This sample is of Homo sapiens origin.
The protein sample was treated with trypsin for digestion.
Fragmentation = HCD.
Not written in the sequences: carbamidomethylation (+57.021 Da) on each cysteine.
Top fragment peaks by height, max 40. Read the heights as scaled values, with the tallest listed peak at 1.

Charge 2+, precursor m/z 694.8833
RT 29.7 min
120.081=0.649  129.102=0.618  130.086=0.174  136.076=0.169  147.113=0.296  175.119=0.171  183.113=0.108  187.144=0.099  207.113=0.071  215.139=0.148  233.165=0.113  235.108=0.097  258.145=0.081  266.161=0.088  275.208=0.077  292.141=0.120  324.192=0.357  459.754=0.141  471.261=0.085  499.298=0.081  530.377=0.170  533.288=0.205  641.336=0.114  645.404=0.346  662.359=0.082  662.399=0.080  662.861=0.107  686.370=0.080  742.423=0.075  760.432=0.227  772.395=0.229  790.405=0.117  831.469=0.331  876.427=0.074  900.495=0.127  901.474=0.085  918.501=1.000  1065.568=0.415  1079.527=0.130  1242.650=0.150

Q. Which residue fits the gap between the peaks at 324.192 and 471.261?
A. Taking the difference yields 147.069, in agreement with phenylalanine (F), residue mass 147.068.

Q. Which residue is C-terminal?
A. Lysine [K].

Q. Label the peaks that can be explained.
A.
* 918.501 = y_8
* 120.081 = F immonium
* 129.102 = y_1-H2O
* 1065.568 = y_9
* 324.192 = b_3
* 645.404 = y_5
* 831.469 = y_7
* 147.113 = y_1
* 760.432 = y_6
* 533.288 = y_9++
* 130.086 = y_1-NH3
* 530.377 = y_4
* 1242.650 = b_11
* 459.754 = y_8++
* 900.495 = y_8-H2O
* 183.113 = a_2
* 235.108 = internal-FS
* 471.261 = b_4
* 901.474 = y_8-NH3
* 499.298 = internal-DRVK
* 686.370 = precursor-NH3++
* 275.208 = y_2
* 742.423 = y_6-H2O
* 207.113 = internal-FS-CO

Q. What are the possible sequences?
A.
1. (-17.03)-QVLFSADDRVKK [very strong, 99%]

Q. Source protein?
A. Fructose-bisphosphate aldolase C (ALDOC, P09972), residues 61 to 72.

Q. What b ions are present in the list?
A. b3, b4 and b11.